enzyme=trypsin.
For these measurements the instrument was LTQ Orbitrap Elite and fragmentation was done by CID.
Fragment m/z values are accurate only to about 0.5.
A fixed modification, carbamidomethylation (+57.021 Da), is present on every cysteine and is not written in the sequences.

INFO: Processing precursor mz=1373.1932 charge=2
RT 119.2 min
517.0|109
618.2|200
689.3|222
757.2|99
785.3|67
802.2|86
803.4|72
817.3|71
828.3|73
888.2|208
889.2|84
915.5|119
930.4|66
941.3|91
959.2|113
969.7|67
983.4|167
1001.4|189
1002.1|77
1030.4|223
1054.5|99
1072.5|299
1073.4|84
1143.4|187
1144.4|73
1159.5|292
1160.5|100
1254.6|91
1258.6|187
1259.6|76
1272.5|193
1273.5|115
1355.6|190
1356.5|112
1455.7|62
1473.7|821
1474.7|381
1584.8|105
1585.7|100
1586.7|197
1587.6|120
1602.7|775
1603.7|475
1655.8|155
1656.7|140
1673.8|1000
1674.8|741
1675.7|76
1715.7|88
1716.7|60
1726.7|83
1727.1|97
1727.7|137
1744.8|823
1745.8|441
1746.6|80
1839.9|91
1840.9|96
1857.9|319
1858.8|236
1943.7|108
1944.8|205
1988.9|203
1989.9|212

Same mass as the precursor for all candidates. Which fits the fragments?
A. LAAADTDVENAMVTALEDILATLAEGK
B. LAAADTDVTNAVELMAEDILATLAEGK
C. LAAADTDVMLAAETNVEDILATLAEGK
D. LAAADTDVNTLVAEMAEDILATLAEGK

Answer: C
Per candidate, the matched b and y ions number 17 for A, 14 for B, 23 for C and 12 for D.

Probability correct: 99%
Matched peaks: 618.2 y6 | 689.3 y7 | 757.2 b8 | 785.3 y8-17 | 802.2 y8 or y15^2 | 828.3 y16-18^2 | 888.2 b9 | 889.2 b9 isotope | 915.5 y9 | 983.4 b10-18 | 1001.4 b10 | 1030.4 y10 | 1054.5 b11-18 | 1072.5 b11 | 1073.4 b11 isotope | 1143.4 b12 | 1144.4 b12 isotope | 1159.5 y11 | 1160.5 y11 isotope | 1254.6 b13-18 | 1258.6 y12 | 1259.6 y12 isotope | 1272.5 b13 | 1273.5 b13 isotope | 1355.6 y13-17 or b14-18 | 1455.7 y14-18 | 1473.7 y14 | 1474.7 y14 isotope | 1584.8 y15-18 | 1586.7 b16 | 1587.6 b16 isotope | 1602.7 y15 | 1603.7 y15 isotope | 1655.8 y16-18 | 1673.8 y16 | 1674.8 y16 isotope | 1715.7 b17 | 1716.7 b17 isotope | 1726.7 y17-18 | 1727.7 y17-17 | 1744.8 y17 | 1745.8 y17 isotope | 1839.9 y18-18 | 1857.9 y18 | 1858.8 y18 isotope | 1988.9 y19 | 1989.9 y19 isotope